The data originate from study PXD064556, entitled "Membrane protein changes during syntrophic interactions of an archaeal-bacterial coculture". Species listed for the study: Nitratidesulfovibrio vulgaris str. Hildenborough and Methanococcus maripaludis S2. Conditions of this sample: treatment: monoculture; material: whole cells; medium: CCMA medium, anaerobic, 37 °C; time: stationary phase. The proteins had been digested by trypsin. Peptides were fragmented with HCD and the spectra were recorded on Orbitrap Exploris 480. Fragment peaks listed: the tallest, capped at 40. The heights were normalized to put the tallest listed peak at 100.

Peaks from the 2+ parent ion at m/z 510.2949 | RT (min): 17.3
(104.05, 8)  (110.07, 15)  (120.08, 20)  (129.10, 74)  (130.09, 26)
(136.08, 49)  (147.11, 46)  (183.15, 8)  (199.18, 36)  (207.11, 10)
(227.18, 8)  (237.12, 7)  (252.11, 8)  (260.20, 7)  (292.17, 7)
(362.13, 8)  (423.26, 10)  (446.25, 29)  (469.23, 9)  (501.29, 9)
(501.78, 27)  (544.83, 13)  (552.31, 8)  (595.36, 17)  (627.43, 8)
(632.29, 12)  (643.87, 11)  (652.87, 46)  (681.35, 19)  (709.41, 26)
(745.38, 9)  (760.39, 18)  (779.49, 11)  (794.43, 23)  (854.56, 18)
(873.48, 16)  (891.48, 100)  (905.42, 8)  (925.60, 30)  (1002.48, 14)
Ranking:
1. KPIEEYLK (prob. 99%)
Modifications: none
Elemental formula: C48H78N10O14
Theoretical neutral mass: 1018.5699 Da
Bond coverage: 7 of 7
Observed mass: 1018.575 Da
Order not fixed by the main ion series: none
Labelled peaks: 147.11: y1; 260.20: y2; 423.26: y3; 552.31: y4; 681.35: y5; 794.43: y6; 891.48: y7; 446.25: y7²⁺; 760.39: b6; 873.48: b7; 129.10: y1-H2O; 130.09: y1-NH3; 501.29: parent-H2O²⁺; 501.78: parent-NH3²⁺; 469.23: internal-PIEE; 745.38: internal-PIEEYL; 136.08: imm. Y